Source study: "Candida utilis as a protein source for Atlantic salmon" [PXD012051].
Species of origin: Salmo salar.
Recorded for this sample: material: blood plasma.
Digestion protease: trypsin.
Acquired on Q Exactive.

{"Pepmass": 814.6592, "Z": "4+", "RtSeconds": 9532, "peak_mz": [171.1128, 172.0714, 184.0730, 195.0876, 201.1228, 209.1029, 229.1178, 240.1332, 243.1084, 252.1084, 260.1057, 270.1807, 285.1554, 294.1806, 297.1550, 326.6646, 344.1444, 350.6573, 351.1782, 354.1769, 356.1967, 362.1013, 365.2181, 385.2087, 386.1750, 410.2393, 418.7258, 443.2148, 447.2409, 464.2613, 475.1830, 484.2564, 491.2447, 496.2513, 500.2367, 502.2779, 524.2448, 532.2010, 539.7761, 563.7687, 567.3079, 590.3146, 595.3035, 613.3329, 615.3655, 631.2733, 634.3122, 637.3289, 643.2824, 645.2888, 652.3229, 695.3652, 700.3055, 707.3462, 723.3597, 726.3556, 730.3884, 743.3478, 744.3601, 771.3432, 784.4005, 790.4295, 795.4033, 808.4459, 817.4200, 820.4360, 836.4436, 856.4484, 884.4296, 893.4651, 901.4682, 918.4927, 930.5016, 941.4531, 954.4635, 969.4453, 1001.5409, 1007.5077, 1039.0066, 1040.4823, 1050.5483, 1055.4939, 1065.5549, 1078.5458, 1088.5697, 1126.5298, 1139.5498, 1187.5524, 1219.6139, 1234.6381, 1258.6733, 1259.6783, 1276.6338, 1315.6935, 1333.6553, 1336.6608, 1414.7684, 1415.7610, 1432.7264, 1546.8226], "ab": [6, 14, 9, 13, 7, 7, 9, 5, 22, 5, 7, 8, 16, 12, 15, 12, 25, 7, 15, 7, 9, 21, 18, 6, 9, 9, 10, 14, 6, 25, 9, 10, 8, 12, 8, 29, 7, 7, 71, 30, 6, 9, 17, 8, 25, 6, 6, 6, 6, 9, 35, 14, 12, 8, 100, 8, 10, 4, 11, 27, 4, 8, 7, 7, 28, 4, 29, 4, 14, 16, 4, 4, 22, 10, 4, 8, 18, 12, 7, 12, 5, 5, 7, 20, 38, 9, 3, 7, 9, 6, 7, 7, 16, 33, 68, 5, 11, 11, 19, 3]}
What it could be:
- HGGVIMGAIGNAVGLMDDLVGGM(ox)SGLSDLHAFK (low)
- HGGVIMGAIGNAVGLM(ox)DDLVGGMSGLSDLHAFK (very low)
Too few site-determining ions to place the modification firmly.
From protein: Hemoglobin subunit alpha (hba, P11251); Protein positions: 60-92
Peaks accounted for for the first candidate: 294.1806 = y2 | 365.2181 = y3 | 502.2779 = y4 | 615.3655 = y5 | 730.3884 = y6 | 817.4200 = y7 | 930.5016 = y8 | 195.0876 = b2 | 252.1084 = b3 | 351.1782 = b4 | 464.2613 = b5 | 595.3035 = b6 | 652.3229 = b7 | 326.6646 = b7 2+ | 723.3597 = b8 | 836.4436 = b9 | 418.7258 = b9 2+ | 893.4651 = b10 | 447.2409 = b10 2+ | 1007.5077 = b11 | 1078.5458 = b12 | 539.7761 = b12 2+ | 1234.6381 = b14 | 634.3122 = b7-H2O | 1126.5298 = b24-NH3 2+ | 567.3079 = a6 | 695.3652 = a8 | 808.4459 = a9 | 1050.5483 = a12 | 171.1128 = int IG | 172.0714 = int GN | 201.1228 = int LS | 209.1029 = int HA | 229.1178 = int DL | 243.1084 = int GNA | 260.1057 = int MGA | 270.1807 = int GVI | 285.1554 = int IGN | 344.1444 = int DDL | 362.1013 = int MDD | 385.2087 = int DLVG | 443.2148 = int DDLV | 475.1830 = int LMDD